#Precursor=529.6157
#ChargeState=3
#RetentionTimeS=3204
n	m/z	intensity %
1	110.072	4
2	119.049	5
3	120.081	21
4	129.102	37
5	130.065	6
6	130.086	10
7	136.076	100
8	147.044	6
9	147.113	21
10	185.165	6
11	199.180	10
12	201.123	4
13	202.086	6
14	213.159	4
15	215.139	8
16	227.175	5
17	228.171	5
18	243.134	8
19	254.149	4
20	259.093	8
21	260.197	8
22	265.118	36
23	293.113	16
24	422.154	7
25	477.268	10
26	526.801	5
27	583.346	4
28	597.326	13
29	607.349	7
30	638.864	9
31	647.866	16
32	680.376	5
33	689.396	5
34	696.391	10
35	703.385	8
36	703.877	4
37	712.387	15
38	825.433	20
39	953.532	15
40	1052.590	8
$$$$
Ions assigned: 147.113 is y(1) +K, 260.197 is y(2) +L, 597.326 is y(5) +SSY, 696.391 is y(6) +V, 825.433 is y(7) +E, 953.532 is y(8) +K, 477.268 is y(8)++, 1052.590 is y(9) +V, 526.801 is y(9)++, 583.346 is y(10)++ +I, 647.866 is y(11)++ +E, 712.387 is y(12)++ +E, 293.113 is b(2) +YE, 422.154 is b(3) +E, 129.102 is y(1)-H2O, 130.086 is y(1)-NH3, 638.864 is y(11)-H2O++, 703.385 is y(12)-H2O++, 703.877 is y(12)-NH3++, 265.118 is a(2), 185.165 is int(IV-CO), 213.159 is int(IV), 215.139 is int(EI-CO), 228.171 is int(VK), 243.134 is int(EI), 259.093 is int(EE), 136.076 is immonium Y
Putative IDs: {"YEEIVKEVSSYLK": 0.99}
Error: +0.8 ppm; Share of listed intensity explained: 82%; Residues whose order the peaks leave open: S9-Y11

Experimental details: Proteins were digested with trypsin. Instrument = Q Exactive HF.